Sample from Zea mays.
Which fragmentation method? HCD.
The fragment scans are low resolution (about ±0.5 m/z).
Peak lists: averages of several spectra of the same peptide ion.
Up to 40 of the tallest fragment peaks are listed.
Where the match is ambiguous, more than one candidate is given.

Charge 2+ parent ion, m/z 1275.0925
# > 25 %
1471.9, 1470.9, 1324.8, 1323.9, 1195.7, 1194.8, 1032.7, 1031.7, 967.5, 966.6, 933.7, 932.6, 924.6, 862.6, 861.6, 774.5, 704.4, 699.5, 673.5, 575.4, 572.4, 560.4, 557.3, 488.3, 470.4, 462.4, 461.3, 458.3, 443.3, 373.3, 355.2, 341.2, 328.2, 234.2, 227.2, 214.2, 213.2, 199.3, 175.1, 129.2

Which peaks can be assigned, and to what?
129.2 (y1-H2O) | 175.1 (b2) | 234.2 (a3 or y2) | 443.3 (y4-H2O) | 461.3 (y4) | 462.4 (y4 isotope) | 560.4 (y5) | 575.4 (b6-H2O) | 673.5 (y6) | 704.4 (b7-H2O) | 774.5 (y7) | 861.6 (y8) | 862.6 (y8 isotope) | 932.6 (y9) | 933.7 (y9 isotope) | 966.6 (b9) | 967.5 (b9 isotope) | 1031.7 (y10) | 1032.7 (y10 isotope) | 1194.8 (y11) | 1195.7 (y11 isotope) | 1323.9 (y12) | 1324.8 (y12 isotope) | 1470.9 (y13) | 1471.9 (y13 isotope)

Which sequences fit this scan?
SSSDSEEEDIFEYVASTLVNISK
Est. probability: 99%

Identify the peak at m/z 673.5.
mz=673.5; ion=y6; description=the last 6 residues (LVNISK), charge 1+

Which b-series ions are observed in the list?
b2 and b9.

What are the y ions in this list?
y4, y5, y6, y7, y8, y9, y10, y11, y12 and y13.